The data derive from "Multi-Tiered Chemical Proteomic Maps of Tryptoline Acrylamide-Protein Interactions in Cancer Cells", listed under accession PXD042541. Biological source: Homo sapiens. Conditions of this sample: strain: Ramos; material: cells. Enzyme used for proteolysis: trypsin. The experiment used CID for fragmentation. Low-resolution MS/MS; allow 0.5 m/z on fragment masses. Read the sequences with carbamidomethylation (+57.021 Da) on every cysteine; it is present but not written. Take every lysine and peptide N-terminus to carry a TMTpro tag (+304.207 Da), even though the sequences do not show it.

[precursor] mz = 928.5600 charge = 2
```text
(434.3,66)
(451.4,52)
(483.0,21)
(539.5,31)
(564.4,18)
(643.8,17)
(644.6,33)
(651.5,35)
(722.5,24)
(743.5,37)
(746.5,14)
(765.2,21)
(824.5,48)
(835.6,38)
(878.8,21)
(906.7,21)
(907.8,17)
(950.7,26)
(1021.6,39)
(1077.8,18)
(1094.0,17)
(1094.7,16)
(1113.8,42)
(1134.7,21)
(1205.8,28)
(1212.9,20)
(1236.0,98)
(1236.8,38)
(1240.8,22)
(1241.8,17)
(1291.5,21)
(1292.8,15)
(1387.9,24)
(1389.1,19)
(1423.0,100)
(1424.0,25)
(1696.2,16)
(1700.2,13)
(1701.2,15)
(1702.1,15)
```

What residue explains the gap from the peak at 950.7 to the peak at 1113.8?
The residue matching the gap of 163.1 is tyrosine (Y), residue mass 163.1.

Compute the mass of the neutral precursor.
The calculation (m/z − 1.00728) × 2 returns 1855.105 Da.

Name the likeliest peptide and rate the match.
{"EPLVYDLASLK": "near certain"}

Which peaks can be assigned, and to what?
[(1423.0, "y10"), (434.3, "b1"), (451.4, "y1"), (1113.8, "y7"), (1021.6, "b6"), (835.6, "y5"), (743.5, "b4"), (651.5, "y3"), (644.6, "b3"), (1205.8, "b8"), (950.7, "y6"), (1424.0, "y10+i"), (1387.9, "b10-H2O"), (722.5, "y4"), (906.7, "b5"), (1134.7, "b7"), (1212.9, "y8"), (564.4, "y2"), (1292.8, "b9")]

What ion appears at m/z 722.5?
Ion y4 is the peak at m/z 722.5: the last 4 residues (ASLK), charge 1+.

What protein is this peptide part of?
E3 ubiquitin-protein ligase RNF25 (RNF25, Q96BH1), residues 203 to 213.